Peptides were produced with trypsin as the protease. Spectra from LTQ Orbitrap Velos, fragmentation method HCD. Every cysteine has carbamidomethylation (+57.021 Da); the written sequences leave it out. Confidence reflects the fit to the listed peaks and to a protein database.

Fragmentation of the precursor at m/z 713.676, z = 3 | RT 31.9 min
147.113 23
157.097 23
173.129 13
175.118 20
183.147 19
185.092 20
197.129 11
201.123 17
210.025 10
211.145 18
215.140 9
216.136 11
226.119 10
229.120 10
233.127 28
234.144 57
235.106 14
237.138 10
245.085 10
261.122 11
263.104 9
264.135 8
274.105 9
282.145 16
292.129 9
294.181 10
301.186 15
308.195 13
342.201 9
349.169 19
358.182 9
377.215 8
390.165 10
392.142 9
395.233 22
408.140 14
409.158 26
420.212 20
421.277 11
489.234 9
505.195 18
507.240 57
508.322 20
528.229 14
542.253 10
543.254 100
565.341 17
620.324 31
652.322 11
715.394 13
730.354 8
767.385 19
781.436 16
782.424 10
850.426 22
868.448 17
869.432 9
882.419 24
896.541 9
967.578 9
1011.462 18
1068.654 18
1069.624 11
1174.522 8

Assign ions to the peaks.
234.14 is y2, 507.24 is y5, 620.32 is y6, 233.13 is internal PY-28, 882.42 is y8, 157.10 is a2, 147.11 is y1, 850.43 is b9-18, 395.23 is b4, 508.32 is b5, 185.09 is b2, 420.21 is y4, 349.17 is y3, 183.15 is internal PL-28, 767.39 is y7, 505.20 is internal PYED, 1011.46 is y9, 211.15 is internal PL, 868.45 is b9, 201.12 is internal LS, 565.34 is b6, 282.15 is b3, 408.14 is internal YED, 235.11 is internal DF-28, 173.13 is internal LS-28, 308.20 is internal PPL, 261.12 is internal PY, 216.14 is y2-18, 390.17 is internal PYE, 263.10 is internal DF, 274.11 is internal GSE, 392.14 is internal EDF, 489.23 is y5-18, 377.22 is b4-18, 264.14 is b3-18, 1174.52 is y10

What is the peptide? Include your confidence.
SPPLLGSESPYEDFLSADSK
ID confidence: 99%
Alternative assignments: none found

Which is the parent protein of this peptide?
Microtubule-associated protein 1B (Map1b, P14873), residues 1395 to 1414.

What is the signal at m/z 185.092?
m/z: 185.092 | Ion: b2 | Description: the first 2 residues (SP), charge 1+